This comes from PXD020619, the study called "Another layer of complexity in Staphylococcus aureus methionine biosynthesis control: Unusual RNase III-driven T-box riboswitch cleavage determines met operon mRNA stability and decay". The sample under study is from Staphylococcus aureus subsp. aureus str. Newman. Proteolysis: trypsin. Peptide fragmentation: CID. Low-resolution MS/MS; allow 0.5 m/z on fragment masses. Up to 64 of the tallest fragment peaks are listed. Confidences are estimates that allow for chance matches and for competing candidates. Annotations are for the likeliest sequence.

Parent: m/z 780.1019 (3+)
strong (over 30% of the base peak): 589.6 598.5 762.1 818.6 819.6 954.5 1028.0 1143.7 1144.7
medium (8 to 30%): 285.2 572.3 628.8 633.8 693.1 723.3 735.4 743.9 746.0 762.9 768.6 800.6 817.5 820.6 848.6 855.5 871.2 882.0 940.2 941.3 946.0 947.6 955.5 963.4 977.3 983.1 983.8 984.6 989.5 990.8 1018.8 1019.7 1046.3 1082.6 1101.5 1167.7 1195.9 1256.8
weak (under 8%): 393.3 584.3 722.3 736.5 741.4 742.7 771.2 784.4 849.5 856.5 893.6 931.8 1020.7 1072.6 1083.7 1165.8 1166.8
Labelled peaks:
* 572.3 = y5
* 735.4 = y6
* 848.6 = y7
* 947.6 = y8
* 1143.7 = y10
* 1256.8 = y11
* 693.1 = y12²⁺
* 742.7 = y13²⁺
* 871.2 = y16²⁺
* 963.4 = y18²⁺
* 1028.0 = y19²⁺
* 1101.5 = y20²⁺
* 285.2 = b2
* 784.4 = b7
* 855.5 = b8
* 954.5 = b9
* 598.5 = b11²⁺
* 746.0 = b14²⁺
* 990.8 = b18²⁺
* 1018.8 = y19-H2O²⁺
* 589.6 = b11-H2O²⁺
* 1082.6 = b10 or b20²⁺
* 736.5 = y6 M+1
* 849.5 = y7 M+1
* 856.5 = b8 M+1
* 955.5 = b9 M+1
* 1144.7 = y10 M+1
Suggested sequence: HFEAIADAVKLPVVLYNVPSR
Certainty: 99%
Molecular formula: C109H172N28O29 | Theoretical neutral mass: 2337.2845 Da | Mass error: -0.3 ppm | Bonds covered: 14 of 20 | Protein match: 4-hydroxy-tetrahydrodipicolinate synthase (dapA, A6QGU6) | Measured neutral mass: 2337.284 Da | Order not fixed by the main ion series: A4-I5, A6-D7, P12-V13, N17-V18, P19-R21